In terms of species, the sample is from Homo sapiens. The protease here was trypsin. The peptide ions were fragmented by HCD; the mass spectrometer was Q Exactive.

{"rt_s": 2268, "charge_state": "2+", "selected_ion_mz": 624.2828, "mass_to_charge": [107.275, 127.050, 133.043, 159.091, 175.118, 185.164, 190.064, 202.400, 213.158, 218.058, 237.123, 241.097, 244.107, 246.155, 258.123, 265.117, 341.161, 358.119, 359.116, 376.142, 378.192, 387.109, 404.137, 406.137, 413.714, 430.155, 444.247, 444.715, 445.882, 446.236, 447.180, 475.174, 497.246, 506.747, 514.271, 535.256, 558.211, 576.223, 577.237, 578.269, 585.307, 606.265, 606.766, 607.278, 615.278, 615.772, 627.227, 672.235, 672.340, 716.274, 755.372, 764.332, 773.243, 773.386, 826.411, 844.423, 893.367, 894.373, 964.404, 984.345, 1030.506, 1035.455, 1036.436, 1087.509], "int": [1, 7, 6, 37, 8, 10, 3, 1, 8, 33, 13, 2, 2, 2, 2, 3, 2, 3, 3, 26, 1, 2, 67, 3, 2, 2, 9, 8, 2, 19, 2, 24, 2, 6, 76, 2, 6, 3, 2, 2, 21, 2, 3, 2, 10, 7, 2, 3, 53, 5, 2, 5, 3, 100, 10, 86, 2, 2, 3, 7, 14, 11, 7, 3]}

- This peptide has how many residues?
  12 amino acid residues.

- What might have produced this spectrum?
  C(cam)GWATSAPGNAR
Match confidence: 99%
Runners-up: none close

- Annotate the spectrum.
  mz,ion
175.118,y1
246.155,y2
514.271,y5
585.307,y6
672.340,y7
773.386,y8
844.423,y9
1030.506,y10
218.058,b2
404.137,b3
475.174,b4
576.223,b5
497.246,y5-NH3
755.372,y8-H2O
378.192,y8-H2O^2
826.411,y9-H2O
413.714,y9-H2O^2
506.747,y10-H2O^2
535.256,y11-H2O^2
558.211,b5-H2O
716.274,b7-H2O
133.043,a1
190.064,a2
376.142,a3
447.180,a4
615.278,precursor-H2O^2
615.772,precursor-NH3^2
244.107,internal-GW
258.123,internal-WA
159.091,W immonium

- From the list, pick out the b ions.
  b2, b3, b4 and b5.